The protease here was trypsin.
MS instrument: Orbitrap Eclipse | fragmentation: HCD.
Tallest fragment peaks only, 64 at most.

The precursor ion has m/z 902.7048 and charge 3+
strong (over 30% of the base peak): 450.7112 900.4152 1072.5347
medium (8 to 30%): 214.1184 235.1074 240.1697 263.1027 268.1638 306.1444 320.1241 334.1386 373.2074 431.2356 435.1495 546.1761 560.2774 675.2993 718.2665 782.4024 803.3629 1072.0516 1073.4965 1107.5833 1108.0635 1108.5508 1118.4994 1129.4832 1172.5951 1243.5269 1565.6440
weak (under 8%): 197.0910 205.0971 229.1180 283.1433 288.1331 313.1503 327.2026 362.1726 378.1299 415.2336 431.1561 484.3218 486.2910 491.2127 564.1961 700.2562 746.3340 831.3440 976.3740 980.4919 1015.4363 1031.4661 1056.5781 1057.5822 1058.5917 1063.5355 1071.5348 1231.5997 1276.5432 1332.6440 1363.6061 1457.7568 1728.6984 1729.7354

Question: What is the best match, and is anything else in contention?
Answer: {"(+42.01)-SGFDDPGIFYSDSFGGDPGADEGQAR": "fairly high, 90%"}

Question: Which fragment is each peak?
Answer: 205.0971: internal GF | 235.1074: internal SF | 268.1638: internal PGI | 306.1444: a3 | 320.1241: internal GFD | 334.1386: b3 | 378.1299: internal FDD | 415.2336: internal PGIF | 431.1561: b4-H2O | 431.2356: y4 | 435.1495: internal GFDD | 450.7112: y9^2 | 546.1761: b5-H2O | 560.2774: y5 | 564.1961: b5 | 675.2993: y6 | 700.2562: b7-H2O | 718.2665: b7 | 746.3340: y7 | 803.3629: y8 | 831.3440: b8 | 900.4152: y9 | 1015.4363: y10 | 1129.4832: y12 | 1276.5432: y13 | 1565.6440: y16 | 1728.6984: y17
Further peaks fit a co-eluting peptide: DFVEAPSQMLENWVWEKEPLVR (3+, m/z 901.44): 263.1027: b2 | 362.1726: b3 | 484.3218: y4 | 491.2127: b4 | 1056.5781: y8